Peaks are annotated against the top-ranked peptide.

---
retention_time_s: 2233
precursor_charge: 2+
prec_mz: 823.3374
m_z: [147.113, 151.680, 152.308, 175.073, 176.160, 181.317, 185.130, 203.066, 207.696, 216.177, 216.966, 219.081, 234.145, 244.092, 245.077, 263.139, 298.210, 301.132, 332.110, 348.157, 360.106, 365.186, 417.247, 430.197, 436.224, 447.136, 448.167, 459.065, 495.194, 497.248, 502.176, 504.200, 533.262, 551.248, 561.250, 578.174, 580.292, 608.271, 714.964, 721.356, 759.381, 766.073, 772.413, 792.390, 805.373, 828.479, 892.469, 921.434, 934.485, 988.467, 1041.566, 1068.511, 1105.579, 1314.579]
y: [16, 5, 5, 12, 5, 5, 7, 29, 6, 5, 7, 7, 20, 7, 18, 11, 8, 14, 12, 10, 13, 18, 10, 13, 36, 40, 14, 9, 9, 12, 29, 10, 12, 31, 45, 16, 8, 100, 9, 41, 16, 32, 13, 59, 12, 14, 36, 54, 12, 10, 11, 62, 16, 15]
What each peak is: 147.113 (y1), 175.073 (a2), 185.130 (AI internal), 203.066 (b2), 219.081 (MS internal), 234.145 (y2), 244.092 (GN[Deamidated]A internal), 245.077 (DE internal), 332.110 (b3), 348.157 (y3-17), 360.106 (DED internal), 365.186 (y3), 436.224 (y4), 447.136 (b4), 551.248 (y5), 578.174 (b5), 608.271 (y6), 721.356 (y7), 792.390 (y8), 921.434 (y9), 1068.511 (y10), 1314.579 (y12)
Peptide: SDEDMFEAIGN[Deamidated]AMSK
Match confidence: 0.99
PTMs: deamidation on N11
Chemical formula: C67H104N16O28S2
Theoretical neutral mass: 1644.6647 Da
Precursor mass error: -2.7 ppm
Bond coverage: 13 of 14
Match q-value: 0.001
From protein: Probable alpha,alpha-trehalose-phosphate synthase [UDP-forming] 7 (TPS7, Q9LMI0)
Protein positions: 781-795
Stretches of unproven order: S1-D2

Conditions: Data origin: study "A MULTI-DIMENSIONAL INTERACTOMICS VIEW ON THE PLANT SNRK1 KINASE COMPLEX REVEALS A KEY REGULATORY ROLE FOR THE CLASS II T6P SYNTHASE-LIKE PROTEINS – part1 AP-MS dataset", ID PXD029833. Taxon: Arabidopsis thaliana. Enzymatic digestion was performed using trypsin.